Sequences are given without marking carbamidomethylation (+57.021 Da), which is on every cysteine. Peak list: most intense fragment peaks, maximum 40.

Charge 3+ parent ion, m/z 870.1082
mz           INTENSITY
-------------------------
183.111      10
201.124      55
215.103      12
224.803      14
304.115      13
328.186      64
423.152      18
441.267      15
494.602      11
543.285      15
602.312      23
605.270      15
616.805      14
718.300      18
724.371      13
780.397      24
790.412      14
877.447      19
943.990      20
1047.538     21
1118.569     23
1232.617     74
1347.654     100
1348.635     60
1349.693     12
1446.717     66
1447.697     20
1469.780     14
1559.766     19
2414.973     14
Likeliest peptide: VTSDYGVLDVLVN(deam)NAGISGKDEVSR, 85%
Elemental formula: C111H182N30O42
Precursor mass error: -0.0 ppm
Bond coverage: 10 of 24
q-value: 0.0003
Source protein: Short chain dehydrogenase (BJF96_g10302, A0AA45AH17)
Species: Verticillium dahliae
Neutral mass: 2607.303 Da
Order not fixed by the main ion series: V1-T2, S3-V7, L8-V10, G16-I17, G19-R25
Fragment matches: 790.412 [y7] | 877.447 [y8] | 1047.538 [y10] | 1118.569 [y11] | 1232.617 [y12] | 616.805 [y12 2+] | 1347.654 [y13] | 1446.717 [y14] | 780.397 [y15 2+] | 943.990 [y18 2+] | 201.124 [b2] | 183.111 [b2-H2O] | 215.103 [int DV] | 304.115 [int TSD] | 328.186 [int VLD] | 423.152 [int SDYG] | 441.267 [int LDVL]

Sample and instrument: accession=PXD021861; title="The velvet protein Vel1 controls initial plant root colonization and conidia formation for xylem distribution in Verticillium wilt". The sample originates from Verticillium dahliae JR2. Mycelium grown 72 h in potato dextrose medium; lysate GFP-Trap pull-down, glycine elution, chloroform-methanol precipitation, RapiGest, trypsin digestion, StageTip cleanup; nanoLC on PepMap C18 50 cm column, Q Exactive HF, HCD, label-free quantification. Sample conditions: strain: JR2; material: mycelium; medium: potato dextrose medium; time: 72 h growth; extract: GFP-Trap affinity pull-down. Protein digestion was performed with trypsin. The mass spectrometer was Q Exactive HF. Fragment m/z values are singly charged equivalents where a charge could be assigned, and as recorded otherwise.